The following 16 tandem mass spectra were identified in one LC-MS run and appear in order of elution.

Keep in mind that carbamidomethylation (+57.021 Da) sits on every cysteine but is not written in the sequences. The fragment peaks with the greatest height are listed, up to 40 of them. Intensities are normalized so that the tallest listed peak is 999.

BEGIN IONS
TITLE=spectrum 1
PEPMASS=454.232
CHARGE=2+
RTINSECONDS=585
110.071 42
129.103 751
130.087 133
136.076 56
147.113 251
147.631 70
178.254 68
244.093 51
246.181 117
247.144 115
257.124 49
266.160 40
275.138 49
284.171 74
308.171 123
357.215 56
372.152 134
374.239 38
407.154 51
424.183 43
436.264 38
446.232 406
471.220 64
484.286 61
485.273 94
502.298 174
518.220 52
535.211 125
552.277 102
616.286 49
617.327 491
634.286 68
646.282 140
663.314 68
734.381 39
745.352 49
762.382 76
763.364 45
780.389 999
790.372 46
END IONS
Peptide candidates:
- KVGAEEM[Oxidation]K: 90%
Modifications: oxidation on M7
Matched intensity: 25%
Backbone bonds with an ion: 2 of 7
What each peak is:
m/z 147.113: y1
m/z 485.273: b5
m/z 129.103: y1-H2O
m/z 130.087: y1-NH3
m/z 535.211: y4-NH3
Probable co-eluting peptide: KYDQQVK [z=2] - y2 246.181, y3 374.239, y4 502.298, y5 617.327, b5 663.314, b6 762.382, y6 780.389

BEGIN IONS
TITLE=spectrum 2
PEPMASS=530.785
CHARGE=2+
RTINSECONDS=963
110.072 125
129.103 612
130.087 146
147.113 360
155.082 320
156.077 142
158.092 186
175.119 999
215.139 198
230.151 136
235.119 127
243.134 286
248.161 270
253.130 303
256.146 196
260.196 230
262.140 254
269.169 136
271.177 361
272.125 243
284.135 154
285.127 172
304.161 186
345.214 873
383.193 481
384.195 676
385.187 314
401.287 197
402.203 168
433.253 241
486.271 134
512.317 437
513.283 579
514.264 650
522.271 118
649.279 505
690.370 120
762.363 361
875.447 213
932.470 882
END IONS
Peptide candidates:
- KGLISEEER: 99%
Modifications: none
Matched intensity: 26%
Backbone bonds with an ion: 6 of 8
What each peak is:
m/z 175.119: y1
m/z 304.161: y2
m/z 649.279: y5
m/z 762.363: y6
m/z 875.447: y7
m/z 932.470: y8
m/z 158.092: y1-NH3
m/z 522.271: precursor-NH3^2

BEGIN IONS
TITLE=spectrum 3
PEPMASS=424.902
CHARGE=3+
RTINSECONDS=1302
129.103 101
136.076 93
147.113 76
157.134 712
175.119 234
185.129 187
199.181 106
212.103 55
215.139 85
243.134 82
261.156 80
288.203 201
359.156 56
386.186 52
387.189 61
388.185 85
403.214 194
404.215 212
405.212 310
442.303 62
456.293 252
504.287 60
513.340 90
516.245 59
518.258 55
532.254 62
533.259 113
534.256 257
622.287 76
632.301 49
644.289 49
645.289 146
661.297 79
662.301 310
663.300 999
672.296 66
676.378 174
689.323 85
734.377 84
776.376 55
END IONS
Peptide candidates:
- KVTIAAGNDDLR: 90%
Modifications: none
Matched intensity: 14%
Backbone bonds with an ion: 7 of 11
What each peak is:
m/z 175.119: y1
m/z 288.203: y2
m/z 518.258: y4
m/z 632.301: y5
m/z 689.323: y6
m/z 442.303: b4
m/z 513.340: b5
m/z 672.296: y6-NH3

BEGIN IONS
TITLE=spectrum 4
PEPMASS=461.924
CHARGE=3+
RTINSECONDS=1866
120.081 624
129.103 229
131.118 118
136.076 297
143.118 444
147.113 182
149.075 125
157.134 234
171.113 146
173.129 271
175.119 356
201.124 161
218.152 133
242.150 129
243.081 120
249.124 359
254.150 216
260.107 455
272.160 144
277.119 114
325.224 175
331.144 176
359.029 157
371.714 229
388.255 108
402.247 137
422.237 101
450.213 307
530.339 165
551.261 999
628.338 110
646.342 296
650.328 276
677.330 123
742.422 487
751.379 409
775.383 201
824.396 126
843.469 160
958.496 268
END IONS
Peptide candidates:
- IQALDTPDNLKR: 99%
Modifications: none
Matched intensity: 20%
Backbone bonds with an ion: 6 of 11
What each peak is:
m/z 175.119: y1
m/z 530.339: y4
m/z 742.422: y6
m/z 371.714: y6^2
m/z 843.469: y7
m/z 422.237: y7^2
m/z 958.496: y8
m/z 242.150: b2
m/z 628.338: y5-NH3
Probable co-eluting peptide: GLTVTGMSR [z=2] - b2 171.113, b3 272.160, y4 450.213, y5 551.261, y6 650.328, y7 751.379

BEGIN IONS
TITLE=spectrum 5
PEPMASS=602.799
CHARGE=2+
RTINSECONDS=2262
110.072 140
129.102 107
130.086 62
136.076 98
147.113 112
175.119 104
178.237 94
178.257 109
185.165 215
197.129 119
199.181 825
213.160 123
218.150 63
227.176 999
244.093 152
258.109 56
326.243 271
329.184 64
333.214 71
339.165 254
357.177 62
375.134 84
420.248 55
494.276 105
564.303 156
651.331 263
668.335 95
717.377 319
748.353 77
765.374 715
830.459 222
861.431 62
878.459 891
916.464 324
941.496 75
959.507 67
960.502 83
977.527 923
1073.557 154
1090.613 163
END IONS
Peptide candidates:
- MDQILEQEAK: 90%
Modifications: none
Matched intensity: 14%
Backbone bonds with an ion: 5 of 9
Species: Neomoorella thermoacetica
What each peak is:
m/z 147.113: y1
m/z 218.150: y2
m/z 717.377: y6
m/z 830.459: y7
m/z 1073.557: y9
m/z 375.134: b3
m/z 129.102: y1-H2O
m/z 130.086: y1-NH3
m/z 329.184: y3-H2O
m/z 941.496: y8-NH3

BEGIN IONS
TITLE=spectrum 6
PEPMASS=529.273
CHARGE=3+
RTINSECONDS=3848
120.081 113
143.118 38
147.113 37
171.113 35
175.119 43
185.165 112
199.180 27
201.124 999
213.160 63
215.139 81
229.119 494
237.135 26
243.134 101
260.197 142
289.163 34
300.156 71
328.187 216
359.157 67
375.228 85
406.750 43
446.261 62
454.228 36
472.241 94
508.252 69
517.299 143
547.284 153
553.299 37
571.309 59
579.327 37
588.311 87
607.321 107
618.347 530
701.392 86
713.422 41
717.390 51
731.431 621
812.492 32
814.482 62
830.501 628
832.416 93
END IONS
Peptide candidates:
- HVVDGVFDGIGDVTR: 90%
Modifications: none
Matched intensity: 12%
Backbone bonds with an ion: 7 of 14
What each peak is:
m/z 175.119: y1
m/z 547.284: y5
m/z 717.390: y7
m/z 832.416: y8
m/z 237.135: b2
m/z 508.252: b5
m/z 607.321: b6
m/z 579.327: a6
m/z 120.081: immonium F
Probable co-eluting peptide: DIVLTAADIK [z=2] - y1 147.113, b2 229.119, y2 260.197, b3 328.187, y4 446.261, y5 517.299, y6 618.347, y7 731.431, y8 830.501

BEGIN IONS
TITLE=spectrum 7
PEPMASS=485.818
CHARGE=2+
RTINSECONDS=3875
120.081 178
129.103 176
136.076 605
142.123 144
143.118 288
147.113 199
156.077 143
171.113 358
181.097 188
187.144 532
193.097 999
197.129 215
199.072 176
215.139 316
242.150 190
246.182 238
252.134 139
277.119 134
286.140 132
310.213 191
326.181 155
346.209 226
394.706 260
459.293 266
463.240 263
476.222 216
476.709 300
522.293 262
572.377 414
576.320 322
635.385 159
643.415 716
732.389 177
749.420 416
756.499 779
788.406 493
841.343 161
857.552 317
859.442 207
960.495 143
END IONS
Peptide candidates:
- LTLALIQAK: 99%
Modifications: none
Matched intensity: 37%
Backbone bonds with an ion: 7 of 8
What each peak is:
m/z 147.113: y1
m/z 346.209: y3
m/z 459.293: y4
m/z 572.377: y5
m/z 643.415: y6
m/z 756.499: y7
m/z 857.552: y8
m/z 215.139: b2
m/z 129.103: y1-H2O
m/z 197.129: b2-H2O
m/z 310.213: b3-H2O
m/z 187.144: a2

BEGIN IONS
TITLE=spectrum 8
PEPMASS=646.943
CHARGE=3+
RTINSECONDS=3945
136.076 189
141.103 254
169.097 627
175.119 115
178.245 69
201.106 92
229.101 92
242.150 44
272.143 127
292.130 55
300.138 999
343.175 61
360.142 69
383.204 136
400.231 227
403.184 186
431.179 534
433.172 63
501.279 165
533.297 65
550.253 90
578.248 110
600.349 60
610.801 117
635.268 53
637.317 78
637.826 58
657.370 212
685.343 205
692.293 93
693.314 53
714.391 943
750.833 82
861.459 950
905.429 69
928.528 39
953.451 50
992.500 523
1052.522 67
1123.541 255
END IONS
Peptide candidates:
- AGYM[Oxidation]PGYDYGYPFEHR: 90%
Modifications: oxidation on M4
Matched intensity: 9%
Backbone bonds with an ion: 5 of 15
What each peak is:
m/z 175.119: y1
m/z 685.343: y5
m/z 343.175: y5^2
m/z 905.429: y7
m/z 750.833: y12^2
m/z 292.130: b3
m/z 136.076: immonium Y

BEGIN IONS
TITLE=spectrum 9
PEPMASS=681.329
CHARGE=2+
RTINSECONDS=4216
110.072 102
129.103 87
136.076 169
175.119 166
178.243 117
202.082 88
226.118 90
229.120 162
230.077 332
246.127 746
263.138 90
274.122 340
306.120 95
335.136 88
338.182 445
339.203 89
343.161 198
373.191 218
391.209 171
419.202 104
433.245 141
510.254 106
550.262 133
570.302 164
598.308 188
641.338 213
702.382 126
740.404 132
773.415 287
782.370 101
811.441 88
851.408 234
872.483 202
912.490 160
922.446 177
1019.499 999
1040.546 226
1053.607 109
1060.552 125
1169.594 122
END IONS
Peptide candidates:
- NDLPAGIMPDYR: 99%
Modifications: none
Matched intensity: 41%
Backbone bonds with an ion: 7 of 11
What each peak is:
m/z 175.119: y1
m/z 338.182: y2
m/z 550.262: y4
m/z 851.408: y7
m/z 922.446: y8
m/z 1019.499: y9
m/z 510.254: y9^2
m/z 230.077: b2
m/z 343.161: b3
m/z 202.082: a2
m/z 226.118: internal PAG
m/z 339.203: internal LPAG
m/z 136.076: immonium Y
Probable co-eluting peptide: CLVEVAAQEGATAVAHGATGK [z=3] - b2 274.122, b3 373.191, y6 570.302, y7 641.338, y8 740.404, y9 811.441, y10 912.490, y12 1040.546, y13 1169.594

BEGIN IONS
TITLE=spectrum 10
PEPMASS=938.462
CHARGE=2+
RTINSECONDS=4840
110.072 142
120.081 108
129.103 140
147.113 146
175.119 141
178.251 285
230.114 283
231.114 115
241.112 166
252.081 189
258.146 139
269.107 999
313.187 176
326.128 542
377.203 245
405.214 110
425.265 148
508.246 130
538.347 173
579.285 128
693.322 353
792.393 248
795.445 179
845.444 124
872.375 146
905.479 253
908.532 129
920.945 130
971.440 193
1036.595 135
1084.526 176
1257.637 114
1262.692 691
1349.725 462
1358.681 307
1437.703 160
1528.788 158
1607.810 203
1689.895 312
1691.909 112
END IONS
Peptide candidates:
- MHGLGNDFVLVNAMTEK: 99%
Modifications: none
Matched intensity: 51%
Backbone bonds with an ion: 11 of 16
What each peak is:
m/z 147.113: y1
m/z 377.203: y3
m/z 508.246: y4
m/z 579.285: y5
m/z 693.322: y6
m/z 792.393: y7
m/z 905.479: y8
m/z 1437.703: y13
m/z 1607.810: y15
m/z 269.107: b2
m/z 326.128: b3
m/z 872.375: b8
m/z 971.440: b9
m/z 1084.526: b10
m/z 129.103: y1-H2O
m/z 258.146: y2-H2O
m/z 241.112: a2
m/z 110.072: immonium H
m/z 120.081: immonium F
Probable co-eluting peptide: TQSGTCLMTAAPSGVSPEQLQELHLR [z=3] - y1 175.119, b2 230.114, y3 425.265, y4 538.347, y6 795.445, y7 908.532, y8 1036.595, y10 1262.692, y11 1349.725, y15 1689.895

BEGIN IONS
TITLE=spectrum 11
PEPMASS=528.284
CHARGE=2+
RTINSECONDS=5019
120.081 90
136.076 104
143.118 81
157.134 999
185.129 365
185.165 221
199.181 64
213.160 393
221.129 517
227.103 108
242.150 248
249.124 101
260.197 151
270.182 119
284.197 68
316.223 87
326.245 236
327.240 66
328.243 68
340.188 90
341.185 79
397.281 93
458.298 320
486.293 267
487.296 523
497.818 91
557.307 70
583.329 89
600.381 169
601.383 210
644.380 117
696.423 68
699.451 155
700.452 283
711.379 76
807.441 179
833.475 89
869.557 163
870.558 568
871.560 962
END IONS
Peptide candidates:
- TFYWPTLK: 99%
Modifications: none
Matched intensity: 18%
Backbone bonds with an ion: 4 of 7
What each peak is:
m/z 260.197: y2
m/z 458.298: y4
m/z 644.380: y5
m/z 807.441: y6
m/z 249.124: b2
m/z 221.129: a2
m/z 120.081: immonium F
m/z 136.076: immonium Y

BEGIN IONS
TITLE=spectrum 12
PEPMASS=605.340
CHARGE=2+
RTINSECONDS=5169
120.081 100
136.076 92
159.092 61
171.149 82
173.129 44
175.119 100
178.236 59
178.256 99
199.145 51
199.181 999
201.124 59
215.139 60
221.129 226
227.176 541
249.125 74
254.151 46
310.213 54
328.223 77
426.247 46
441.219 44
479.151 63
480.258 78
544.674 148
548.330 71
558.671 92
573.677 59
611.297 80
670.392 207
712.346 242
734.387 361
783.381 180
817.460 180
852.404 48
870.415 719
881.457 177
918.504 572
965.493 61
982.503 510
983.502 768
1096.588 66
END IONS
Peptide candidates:
- LLISATMFTGR: 99%
Modifications: none
Matched intensity: 58%
Backbone bonds with an ion: 8 of 10
What each peak is:
m/z 175.119: y1
m/z 480.258: y4
m/z 611.297: y5
m/z 712.346: y6
m/z 783.381: y7
m/z 870.415: y8
m/z 983.502: y9
m/z 1096.588: y10
m/z 227.176: b2
m/z 852.404: y8-H2O
m/z 965.493: y9-H2O
m/z 199.181: a2
m/z 173.129: internal IS-CO
m/z 201.124: internal IS
m/z 221.129: internal FT-CO
m/z 249.125: internal FT
m/z 120.081: immonium F
Probable co-eluting peptide: IITFGEIM[Oxidation]LR [z=2] - b3 328.223, y6 734.387, y7 881.457, y8 982.503

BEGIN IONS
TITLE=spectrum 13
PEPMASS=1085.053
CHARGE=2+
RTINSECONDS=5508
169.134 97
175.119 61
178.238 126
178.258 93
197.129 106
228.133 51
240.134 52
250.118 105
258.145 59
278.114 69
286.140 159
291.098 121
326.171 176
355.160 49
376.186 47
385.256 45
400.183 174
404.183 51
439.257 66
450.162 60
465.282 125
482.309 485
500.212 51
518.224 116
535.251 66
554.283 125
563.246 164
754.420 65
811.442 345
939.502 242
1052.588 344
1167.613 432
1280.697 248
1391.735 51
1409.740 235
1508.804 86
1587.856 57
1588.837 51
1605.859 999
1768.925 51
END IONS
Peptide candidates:
- DGINYPVEIDLQGGSQPPLR picked at isotope +1: 90%
Modifications: none
Matched intensity: 87%
Backbone bonds with an ion: 14 of 19
What each peak is:
m/z 175.119: y1
m/z 385.256: y3
m/z 482.309: y4
m/z 754.420: y7
m/z 811.442: y8
m/z 939.502: y9
m/z 1052.588: y10
m/z 1167.613: y11
m/z 1280.697: y12
m/z 1409.740: y13
m/z 1508.804: y14
m/z 1605.859: y15
m/z 1768.925: y16
m/z 286.140: b3
m/z 400.183: b4
m/z 563.246: b5
m/z 465.282: y4-NH3
m/z 1391.735: y13-H2O
m/z 1587.856: y15-H2O
m/z 1588.837: y15-NH3
m/z 258.145: a3
m/z 535.251: a5
m/z 169.134: internal PV-CO
m/z 197.129: internal PV
m/z 228.133: internal IN
m/z 250.118: internal NY-CO
m/z 278.114: internal NY
m/z 326.171: internal PVE
m/z 439.257: internal PVEI
m/z 554.283: internal PVEID

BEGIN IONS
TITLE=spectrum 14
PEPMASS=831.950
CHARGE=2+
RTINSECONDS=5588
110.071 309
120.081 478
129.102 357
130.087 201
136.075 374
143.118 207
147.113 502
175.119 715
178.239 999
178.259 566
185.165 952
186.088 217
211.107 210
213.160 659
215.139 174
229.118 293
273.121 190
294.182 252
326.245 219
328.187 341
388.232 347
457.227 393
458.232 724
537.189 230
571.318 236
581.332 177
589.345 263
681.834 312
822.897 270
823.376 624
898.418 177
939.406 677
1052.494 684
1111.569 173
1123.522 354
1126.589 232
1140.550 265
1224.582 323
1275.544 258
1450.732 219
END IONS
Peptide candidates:
- IVILTALGQESMTMR: 99%
Modifications: none
Matched intensity: 32%
Backbone bonds with an ion: 7 of 14
What each peak is:
m/z 175.119: y1
m/z 939.406: y8
m/z 1052.494: y9
m/z 1123.522: y10
m/z 1224.582: y11
m/z 1450.732: y13
m/z 213.160: b2
m/z 326.245: b3
m/z 185.165: a2

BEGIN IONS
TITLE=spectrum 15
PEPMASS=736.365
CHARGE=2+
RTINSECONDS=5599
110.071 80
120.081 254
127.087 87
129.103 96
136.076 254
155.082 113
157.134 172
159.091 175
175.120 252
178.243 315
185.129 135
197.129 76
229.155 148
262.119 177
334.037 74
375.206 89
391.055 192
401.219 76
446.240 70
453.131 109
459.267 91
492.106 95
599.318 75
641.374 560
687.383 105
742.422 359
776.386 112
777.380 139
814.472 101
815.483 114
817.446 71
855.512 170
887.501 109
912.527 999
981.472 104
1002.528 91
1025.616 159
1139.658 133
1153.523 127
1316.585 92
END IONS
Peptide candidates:
- [Gln->pyro-Glu]-QATWDSLEVGQVR: 90%
Modifications: cyclisation to pyroglutamate on the N-terminus
Matched intensity: 14%
Backbone bonds with an ion: 5 of 12
Species: Neomoorella thermoacetica
What each peak is:
m/z 175.120: y1
m/z 459.267: y4
m/z 687.383: y6
m/z 887.501: y8
m/z 1002.528: y9
m/z 155.082: a2
m/z 159.091: immonium W

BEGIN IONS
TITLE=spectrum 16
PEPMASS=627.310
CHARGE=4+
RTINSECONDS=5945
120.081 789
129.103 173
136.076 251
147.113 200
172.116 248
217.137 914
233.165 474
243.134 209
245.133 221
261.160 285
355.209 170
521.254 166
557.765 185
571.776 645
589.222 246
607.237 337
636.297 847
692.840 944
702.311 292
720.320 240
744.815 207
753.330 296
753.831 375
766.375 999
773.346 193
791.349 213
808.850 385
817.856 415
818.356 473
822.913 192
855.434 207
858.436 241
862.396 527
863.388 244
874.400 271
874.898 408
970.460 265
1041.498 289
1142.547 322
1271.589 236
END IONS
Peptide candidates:
- EGYEQIAAIFLETADNEKEHAK: 99%
Modifications: none
Matched intensity: 67%
Backbone bonds with an ion: 13 of 21
What each peak is:
m/z 147.113: y1
m/z 355.209: y3
m/z 855.434: y7
m/z 970.460: y8
m/z 1041.498: y9
m/z 521.254: y9^2
m/z 1142.547: y10
m/z 571.776: y10^2
m/z 1271.589: y11
m/z 636.297: y11^2
m/z 692.840: y12^2
m/z 766.375: y13^2
m/z 822.913: y14^2
m/z 858.436: y15^2
m/z 607.237: b5
m/z 720.320: b6
m/z 862.396: b8
m/z 129.103: y1-H2O
m/z 589.222: b5-H2O
m/z 702.311: b6-H2O
m/z 773.346: b7-H2O
m/z 233.165: internal IF-CO
m/z 243.134: internal LE
m/z 261.160: internal IF
m/z 120.081: immonium F
m/z 136.076: immonium Y

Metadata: The sample derives from Moorella thermoacetica ATCC 39073. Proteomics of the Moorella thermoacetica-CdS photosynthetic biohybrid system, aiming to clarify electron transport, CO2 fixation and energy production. Sample details: strain: ATCC 39073. The proteins had been digested by trypsin. Spectra from Orbitrap Fusion Lumos, fragmentation method HCD.